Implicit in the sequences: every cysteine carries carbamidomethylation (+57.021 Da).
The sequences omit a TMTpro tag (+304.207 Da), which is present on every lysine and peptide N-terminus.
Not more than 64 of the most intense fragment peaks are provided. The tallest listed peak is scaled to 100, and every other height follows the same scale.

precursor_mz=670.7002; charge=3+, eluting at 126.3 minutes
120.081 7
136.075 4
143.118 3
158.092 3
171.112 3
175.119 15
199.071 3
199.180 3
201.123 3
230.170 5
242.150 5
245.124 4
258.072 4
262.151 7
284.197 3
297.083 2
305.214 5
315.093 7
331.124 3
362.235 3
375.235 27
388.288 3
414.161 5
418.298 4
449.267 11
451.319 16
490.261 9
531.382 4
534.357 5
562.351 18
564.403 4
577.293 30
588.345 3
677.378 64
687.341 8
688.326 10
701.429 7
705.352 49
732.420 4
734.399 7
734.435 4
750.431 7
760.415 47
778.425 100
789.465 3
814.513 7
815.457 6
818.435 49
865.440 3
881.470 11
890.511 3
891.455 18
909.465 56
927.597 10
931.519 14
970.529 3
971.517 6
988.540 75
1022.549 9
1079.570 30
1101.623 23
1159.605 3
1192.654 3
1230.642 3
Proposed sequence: GSLDTMLGLLQSDLSR
Confidence: near certain, 99%
Modifications: only the fixed ones
Theoretical neutral mass: 2009.0788 Da
Cleavages seen: 15 of 15
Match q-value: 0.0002
Protein match: Transforming growth factor beta-1-induced transcript 1 protein (Tgfb1i1, Q62219)
Protein positions: 202-217
Order not fixed by the main ion series: none
Peaks accounted for:
778.425 b5
988.540 y9
677.378 b4
909.465 b6
705.352 y6
818.435 y7
760.415 b5-H2O
1079.570 b8
577.293 y5
375.235 y3
1101.623 y10
562.351 b3
891.455 b6-H2O
175.119 y1
931.519 y8
449.267 b2
881.470 a6
688.326 y6-NH3
1022.549 b7
490.261 y4
687.341 y6-H2O
262.151 y2
750.431 a5
971.517 y9-NH3
305.214 whole tag
242.150 LQ internal
534.357 a3
245.124 y2-NH3
158.092 y1-NH3
284.197 LGL internal
362.235 b1
143.118 LG-CO internal
171.112 LG internal
201.123 SL internal
331.124 QSD internal
1192.654 b9
970.529 y9-H2O

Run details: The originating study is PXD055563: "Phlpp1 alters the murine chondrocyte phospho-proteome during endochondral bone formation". Derived from Mus musculus. The sample: material: chondrocytes; extract: total protein (unenriched); fraction: 03. Digested with trypsin. The instrument in this experiment was Orbitrap Fusion Lumos.